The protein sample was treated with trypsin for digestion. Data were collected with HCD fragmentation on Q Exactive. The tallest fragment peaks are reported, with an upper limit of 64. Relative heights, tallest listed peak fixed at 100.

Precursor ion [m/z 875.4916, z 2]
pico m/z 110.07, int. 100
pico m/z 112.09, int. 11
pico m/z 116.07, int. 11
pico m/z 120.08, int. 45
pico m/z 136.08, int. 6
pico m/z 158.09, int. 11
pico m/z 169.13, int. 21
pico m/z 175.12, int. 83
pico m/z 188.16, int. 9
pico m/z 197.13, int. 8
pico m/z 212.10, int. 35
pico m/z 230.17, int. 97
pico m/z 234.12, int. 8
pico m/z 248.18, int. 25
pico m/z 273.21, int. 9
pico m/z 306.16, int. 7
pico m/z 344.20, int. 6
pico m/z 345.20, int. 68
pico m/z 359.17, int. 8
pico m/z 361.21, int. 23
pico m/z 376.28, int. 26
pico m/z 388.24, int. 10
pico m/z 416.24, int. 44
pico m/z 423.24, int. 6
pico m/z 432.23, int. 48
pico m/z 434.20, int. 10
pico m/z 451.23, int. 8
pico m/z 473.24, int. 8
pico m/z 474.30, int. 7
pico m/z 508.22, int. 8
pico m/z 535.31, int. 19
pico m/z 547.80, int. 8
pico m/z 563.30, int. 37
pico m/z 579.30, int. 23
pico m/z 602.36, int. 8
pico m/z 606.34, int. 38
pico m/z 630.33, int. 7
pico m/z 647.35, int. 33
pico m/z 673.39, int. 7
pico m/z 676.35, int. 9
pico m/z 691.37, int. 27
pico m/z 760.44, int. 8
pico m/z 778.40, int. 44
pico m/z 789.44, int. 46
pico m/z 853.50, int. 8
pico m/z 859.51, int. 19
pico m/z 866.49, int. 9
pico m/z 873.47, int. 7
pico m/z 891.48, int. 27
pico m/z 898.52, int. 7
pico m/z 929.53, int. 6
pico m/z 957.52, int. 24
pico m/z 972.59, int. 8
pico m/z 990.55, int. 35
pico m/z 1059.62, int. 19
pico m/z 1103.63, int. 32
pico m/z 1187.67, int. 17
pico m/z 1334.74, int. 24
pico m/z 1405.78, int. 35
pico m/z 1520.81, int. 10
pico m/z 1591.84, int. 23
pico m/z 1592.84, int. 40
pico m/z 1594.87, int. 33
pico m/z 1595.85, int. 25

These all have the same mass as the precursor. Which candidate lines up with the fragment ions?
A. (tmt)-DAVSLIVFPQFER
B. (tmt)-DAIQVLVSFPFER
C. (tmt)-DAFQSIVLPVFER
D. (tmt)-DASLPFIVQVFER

Answer C: (tmt)-DAFQSIVLPVFER. The number of matched b and y ions is 8 for A, 6 for B, 18 for C and 6 for D.

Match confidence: 0.99
Annotated peaks: y1 (175.12); y3 (451.23); y5 (647.35); y6 (760.44); y7 (859.51); y8 (972.59); y9 (1059.62); y10 (1187.67); y11 (1334.74); y12 (1405.78); b1 (345.20); b2 (416.24); b3 (563.30); b4 (691.37); b5 (778.40); b6 (891.48); b7 (990.55); b8 (1103.63); y1-NH3 (158.09); y3-NH3 (434.20); y5-NH3 (630.33); b6-H2O (873.47); a2 (388.24); a3 (535.31); prec-H2O++ (866.49); PV-CO internal (169.13); PV internal (197.13); PVF internal (344.20); PVFE internal (473.24); immonium R-NH3 (112.09); immonium F (120.08); intact tag (230.17)